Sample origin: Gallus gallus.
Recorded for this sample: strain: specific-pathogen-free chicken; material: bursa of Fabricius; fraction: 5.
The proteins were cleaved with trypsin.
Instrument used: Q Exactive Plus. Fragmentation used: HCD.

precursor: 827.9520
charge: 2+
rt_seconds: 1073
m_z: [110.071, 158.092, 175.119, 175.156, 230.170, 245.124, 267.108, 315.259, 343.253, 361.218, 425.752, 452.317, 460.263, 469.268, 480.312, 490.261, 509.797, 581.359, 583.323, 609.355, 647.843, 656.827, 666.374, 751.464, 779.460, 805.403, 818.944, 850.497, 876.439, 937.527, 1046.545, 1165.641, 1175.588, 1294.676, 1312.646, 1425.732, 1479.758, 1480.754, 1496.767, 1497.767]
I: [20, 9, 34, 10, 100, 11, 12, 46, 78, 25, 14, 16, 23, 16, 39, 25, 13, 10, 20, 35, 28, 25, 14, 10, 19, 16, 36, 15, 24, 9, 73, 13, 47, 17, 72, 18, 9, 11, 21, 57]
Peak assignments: 175.119 = y1 +R | 361.218 = y3 +VS | 490.261 = y4 +E | 805.403 = y7 +SVE | 876.439 = y8 +A | 1046.545 = y10 +GL | 1175.588 = y11 +E | 1312.646 = y12 +H | 656.827 = y12++ | 343.253 = b1 +(tmt)-L | 480.312 = b2 +H | 609.355 = b3 +E | 666.374 = b4 +G | 779.460 = b5 +L | 850.497 = b6 +A | 425.752 = b6++ | 937.527 = b7 +S | 469.268 = b7++ | 1165.641 = b9 +VE | 583.323 = b9++ | 1294.676 = b10 +E | 647.843 = b10++ | 158.092 = y1-NH3 | 245.124 = y2-NH3 | 460.263 = b7-H2O++ | 509.797 = b8-H2O++ | 315.259 = a1 | 452.317 = a2 | 581.359 = a3 | 751.464 = a5 | 818.944 = prec-H2O++ | 267.108 = int HE | 110.071 = imm. H | 230.170 = whole tag
First choice: (tmt)-LHEGLASVEEVSR
How sure: near certain
PTMs: a TMT 6/10/11-plex tag on the N-terminus; Monoisotopic mass: 1653.8889 Da; Intensity explained: 88%; Backbone bonds with an ion: 10 of 12; Protein: Desmoplakin spectrin-like domain-containing protein (LOC107050955, A0A8V0Y0I0); Residues: 1963-1975; Protein's organism: Gallus gallus; Observed mass: 1653.889 Da; Order not fixed by the main ion series: V8-E9, V11-S12